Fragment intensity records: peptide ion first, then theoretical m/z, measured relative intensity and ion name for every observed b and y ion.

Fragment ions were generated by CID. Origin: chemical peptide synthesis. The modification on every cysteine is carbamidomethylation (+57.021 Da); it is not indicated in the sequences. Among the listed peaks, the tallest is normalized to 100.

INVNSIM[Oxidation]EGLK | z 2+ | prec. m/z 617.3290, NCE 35
228.134 52 b2
260.197 1 y2
297.152 1 y5(2+)
317.218 11 y3
327.203 24 b3
397.210 2 y7(2+)
441.246 11 b4
446.261 21 y4
454.231 1 y8(2+)
503.766 30 y9(2+)
528.278 8 b5
560.787 19 y10(2+)
593.296 31 y5
641.362 5 b6
706.380 24 y6
788.397 8 b7
793.412 53 y7
907.455 100 y8
917.440 6 b8
974.461 6 b9
1006.524 81 y9
1087.545 17 b10
1120.567 5 y10

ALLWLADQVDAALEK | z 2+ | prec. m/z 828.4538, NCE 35
276.155 4 y2
298.213 6 b3
389.239 14 y3
437.237 1 y8(2+)
460.277 11 y4
484.292 21 b4
530.269 1 y10(2+)
531.314 11 y5
586.812 1 y11(2+)
597.376 28 b5
646.341 31 y6
668.413 25 b6
679.851 36 y12(2+)
736.393 24 y13(2+)
745.409 21 y7
783.440 7 b7
792.935 1 y14(2+)
873.468 15 y8
911.499 11 b8
988.495 63 y9
1010.567 21 b9
1059.532 100 y10
1125.594 8 b10
1172.616 52 y11
1196.631 11 b11
1267.668 18 b12
1358.695 14 y12
1380.752 9 b13
1471.779 1 y13
1509.795 6 b14

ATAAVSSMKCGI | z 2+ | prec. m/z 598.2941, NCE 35
173.092 1 b2
189.123 3 y2
244.129 5 b3
315.166 19 b4
348.164 1 y6(2+)
349.154 15 y3
414.235 33 b5
424.221 2 b9(2+)
441.215 2 y8(2+)
477.249 31 y4
501.267 11 b6
504.236 4 b10(2+)
512.252 10 y10(2+)
532.747 31 b11(2+)
588.299 4 b7
608.289 21 y5
695.321 36 y6
719.339 12 b8
782.354 100 y7
847.434 13 b9
881.422 25 y8
952.459 10 y9
1007.465 16 b10
1023.496 5 y10
1064.486 13 b11
1124.544 1 y11

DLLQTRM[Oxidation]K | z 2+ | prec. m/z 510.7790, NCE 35
147.113 1 y1
229.118 33 b2
276.152 2 y4(2+)
294.148 4 y2
340.181 5 y5(2+)
342.202 11 b3
364.208 1 b6(2+)
396.723 56 y6(2+)
437.726 1 b7(2+)
450.249 8 y3
453.266 100 y7(2+)
470.261 24 b4
551.297 35 y4
571.309 2 b5
679.356 48 y5
727.410 12 b6
792.440 19 y6
874.445 6 b7

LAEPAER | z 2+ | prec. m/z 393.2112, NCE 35
175.119 25 y1
185.128 42 b2
236.629 2 y4(2+)
301.151 12 y5(2+)
304.162 8 y2
314.171 31 b3
336.669 6 y6(2+)
375.199 54 y3
411.224 7 b4
472.251 100 y4
482.261 7 b5
601.294 60 y5
611.304 4 b6
672.331 8 y6

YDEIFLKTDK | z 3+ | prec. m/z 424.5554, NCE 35
147.113 3 y1
246.145 1 y4(2+)
262.140 4 y2
279.098 13 b2
302.687 1 y5(2+)
363.187 3 y3
376.221 7 y6(2+)
408.140 2 b3
432.763 7 y7(2+)
455.239 1 b7(2+)
491.282 2 y4
497.284 47 y8(2+)
521.224 2 b4
554.798 100 y9(2+)
563.277 4 b9(2+)
604.366 2 y5
668.293 1 b5
751.435 3 y6
781.377 1 b6
864.519 1 y7
909.472 1 b7
1010.519 1 b8
1108.589 1 y9

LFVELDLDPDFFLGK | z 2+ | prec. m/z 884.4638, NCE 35
261.160 6 b2
317.218 8 y3
360.228 9 b3
412.221 5 y7(2+)
464.287 20 y4
489.271 18 b4
526.277 11 y9(2+)
602.355 17 b5
611.355 15 y5
640.332 40 y11(2+)
704.853 13 y12(2+)
717.382 37 b6
726.382 10 y6
754.388 32 y13(2+)
823.435 100 y7
827.922 13 y14(2+)
830.466 47 b7
938.462 83 y8
945.493 57 b8
1042.546 1 b9
1051.546 52 y9
1157.573 5 b10
1166.573 67 y10
1279.657 23 y11
1304.641 11 b11
1408.699 19 y12
1451.709 8 b12
1507.768 7 y13
1564.793 12 b13
1621.815 5 b14
1654.836 1 y14

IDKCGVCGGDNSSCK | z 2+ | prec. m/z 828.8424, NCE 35
307.143 13 y2
357.213 1 b3
384.153 1 y7(2+)
394.175 9 y3
445.697 7 b8(2+)
474.207 2 b9(2+)
481.208 6 y4
492.679 2 y9(2+)
517.244 31 b4
570.724 3 y11(2+)
574.265 8 b5
595.250 38 y5
632.258 2 b12(2+)
673.334 37 b6
710.277 8 y6
714.787 100 y13(2+)
755.790 24 b14(2+)
767.299 18 y7
824.320 4 y8
890.386 6 b8
947.407 16 b9
984.351 78 y9
1062.434 32 b10
1083.419 6 y10
1140.441 42 y11
1176.477 7 b11
1263.509 7 b12
1300.471 31 y12
1350.541 7 b13
1428.566 4 y13